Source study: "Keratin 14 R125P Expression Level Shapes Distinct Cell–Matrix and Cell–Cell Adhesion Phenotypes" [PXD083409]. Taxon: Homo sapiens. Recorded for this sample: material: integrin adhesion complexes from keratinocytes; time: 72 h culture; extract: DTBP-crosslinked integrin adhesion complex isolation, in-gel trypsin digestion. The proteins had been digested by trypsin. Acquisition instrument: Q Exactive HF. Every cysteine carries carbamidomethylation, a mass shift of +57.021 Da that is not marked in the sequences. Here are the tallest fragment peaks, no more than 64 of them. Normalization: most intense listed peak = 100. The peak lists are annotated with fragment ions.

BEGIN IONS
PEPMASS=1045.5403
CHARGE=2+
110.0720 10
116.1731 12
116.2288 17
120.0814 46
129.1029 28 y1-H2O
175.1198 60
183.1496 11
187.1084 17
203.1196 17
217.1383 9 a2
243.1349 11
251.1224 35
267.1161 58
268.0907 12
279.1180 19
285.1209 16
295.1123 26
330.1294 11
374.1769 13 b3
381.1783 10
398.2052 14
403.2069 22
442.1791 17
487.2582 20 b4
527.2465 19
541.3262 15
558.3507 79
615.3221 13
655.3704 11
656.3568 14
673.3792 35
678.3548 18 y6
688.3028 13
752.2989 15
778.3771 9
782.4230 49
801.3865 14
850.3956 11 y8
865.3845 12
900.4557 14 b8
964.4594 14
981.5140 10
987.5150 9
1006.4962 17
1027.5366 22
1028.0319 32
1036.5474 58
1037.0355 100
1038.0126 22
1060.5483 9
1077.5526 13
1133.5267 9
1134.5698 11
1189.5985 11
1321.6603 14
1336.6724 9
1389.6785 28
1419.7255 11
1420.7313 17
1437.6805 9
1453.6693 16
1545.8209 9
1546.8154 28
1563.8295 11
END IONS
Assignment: MIELLADNINLGDPSSM(ox)LK
Confidence in the match: highly likely
Not ruled out: none
PTMs: oxidation on M17 | Elemental formula: C89H152N22O31S2 | Theoretical neutral mass: 2089.0435 Da | Precursor error: +10.8 ppm | Bond coverage: 5 of 18 | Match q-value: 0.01 | Protein match: HEAT repeat-containing protein 1 (HEATR1, Q9H583) | Position in protein: 664-682 | Observed mass: 2089.066 Da | Order not shown by the fragments: M1-E3, L5-N8, I9-L11, G12-D13, P14-K19